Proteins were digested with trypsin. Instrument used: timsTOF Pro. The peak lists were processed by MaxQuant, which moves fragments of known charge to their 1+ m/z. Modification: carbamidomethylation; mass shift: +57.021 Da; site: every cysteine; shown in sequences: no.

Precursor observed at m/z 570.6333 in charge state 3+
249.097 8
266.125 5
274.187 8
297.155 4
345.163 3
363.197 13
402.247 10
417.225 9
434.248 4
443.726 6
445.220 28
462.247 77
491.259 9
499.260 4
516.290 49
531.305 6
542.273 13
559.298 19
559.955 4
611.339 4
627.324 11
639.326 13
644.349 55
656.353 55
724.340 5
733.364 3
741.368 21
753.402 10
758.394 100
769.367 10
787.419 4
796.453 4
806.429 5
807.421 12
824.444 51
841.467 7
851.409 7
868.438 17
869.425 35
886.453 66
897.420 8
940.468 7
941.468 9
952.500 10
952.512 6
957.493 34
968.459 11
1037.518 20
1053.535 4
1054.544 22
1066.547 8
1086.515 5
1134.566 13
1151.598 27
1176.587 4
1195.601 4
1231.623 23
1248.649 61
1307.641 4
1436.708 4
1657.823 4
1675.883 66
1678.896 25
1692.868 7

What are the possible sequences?
1. QHPVPPPAQNQNQVR (0.99)

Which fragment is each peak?
249.10 is b2-17 | 266.13 is b2 | 274.19 is y2 | 297.16 is internal PAQ | 345.16 is b3-18 | 402.25 is y3 | 443.73 is y7(2+) | 445.22 is b4-17 | 462.25 is b4 | 491.26 is internal PPPAQ | 499.26 is y4-17 | 516.29 is y4 | 531.31 is a5 | 542.27 is b5-17 | 559.30 is b5 | 627.32 is y5-17 | 639.33 is b6-17 | 644.35 is y5 | 656.35 is b6 | 741.37 is y6-17 | 753.40 is b7 | 758.39 is y6 | 796.45 is a8 | 806.43 is b8-18 | 807.42 is b8-17 | 824.44 is b8 | 869.43 is y7-17 | 886.45 is y7 | 940.47 is y8-17 | 941.47 is y8-17 isotope | 952.50 is b9 | 957.49 is y8 | 1037.52 is y9-17 | 1054.54 is y9 | 1066.55 is b10 | 1134.57 is y10-17 | 1151.60 is y10 | 1176.59 is b11-18 | 1231.62 is y11-17 | 1248.65 is y11 | 1436.71 is b13

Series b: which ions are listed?
b2, b4, b5, b6, b7, b8, b9, b10 and b13.